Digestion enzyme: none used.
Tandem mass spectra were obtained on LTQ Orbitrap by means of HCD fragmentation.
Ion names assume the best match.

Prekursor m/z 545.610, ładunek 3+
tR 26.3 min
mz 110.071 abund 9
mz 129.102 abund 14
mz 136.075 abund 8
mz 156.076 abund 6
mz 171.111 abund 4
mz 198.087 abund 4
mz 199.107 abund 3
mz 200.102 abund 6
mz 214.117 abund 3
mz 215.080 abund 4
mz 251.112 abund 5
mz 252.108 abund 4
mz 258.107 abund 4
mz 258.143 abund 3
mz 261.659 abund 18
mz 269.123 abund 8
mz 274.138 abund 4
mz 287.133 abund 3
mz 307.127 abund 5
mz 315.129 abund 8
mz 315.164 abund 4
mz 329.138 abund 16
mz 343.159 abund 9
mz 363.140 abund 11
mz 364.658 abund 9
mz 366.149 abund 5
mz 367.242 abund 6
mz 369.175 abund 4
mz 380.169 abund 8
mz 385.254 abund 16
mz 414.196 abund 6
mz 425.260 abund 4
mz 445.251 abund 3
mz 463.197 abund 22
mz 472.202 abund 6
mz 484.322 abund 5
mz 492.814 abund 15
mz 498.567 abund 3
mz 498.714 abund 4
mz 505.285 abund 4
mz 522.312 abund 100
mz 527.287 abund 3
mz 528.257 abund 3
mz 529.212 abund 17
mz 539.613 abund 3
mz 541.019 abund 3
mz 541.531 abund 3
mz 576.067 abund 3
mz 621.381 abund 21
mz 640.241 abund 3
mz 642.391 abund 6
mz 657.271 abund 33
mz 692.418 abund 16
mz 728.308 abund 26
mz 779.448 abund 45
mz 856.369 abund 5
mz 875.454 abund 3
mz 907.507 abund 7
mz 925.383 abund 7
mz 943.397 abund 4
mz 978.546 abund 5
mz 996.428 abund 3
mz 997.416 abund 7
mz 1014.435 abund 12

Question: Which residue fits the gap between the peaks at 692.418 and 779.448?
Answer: The spacing of 87.030 matches serine (S), whose residue mass is 87.032.

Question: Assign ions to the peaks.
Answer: 110.071: immonium H, 136.075: immonium Y, 156.076: y1, 171.111: internal-AV, 200.102: internal-QA, 252.108: b2, 258.143: internal-SAV, 261.659: y4(2+), 269.123: internal-AQS-18, 287.133: internal-AQS, 329.138: b5(2+), 364.658: b6(2+), 366.149: b3, 367.242: internal-PLR, 425.260: y3, 445.251: y8-18(2+), 463.197: b8-18(2+), 472.202: b8(2+), 498.714: b9-18(2+), 505.285: y4-17, 522.312: y4, 529.212: b4, 621.381: y5, 640.241: b5-17, 657.271: b5, 692.418: y6, 728.308: b6, 779.448: y7, 856.369: b7, 907.507: y8, 925.383: b8-18, 943.397: b8, 978.546: y9, 996.428: b9-18, 997.416: b9-17, 1014.435: b9

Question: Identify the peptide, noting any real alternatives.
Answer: HNNYQAQSAVPLRH, 0.99

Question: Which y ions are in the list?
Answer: y1, y3, y4, y5, y6, y7, y8 and y9.

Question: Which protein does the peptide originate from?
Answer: Alkaline phosphatase, tissue-nonspecific isozyme (ALPL, P05186), residues 438 to 451.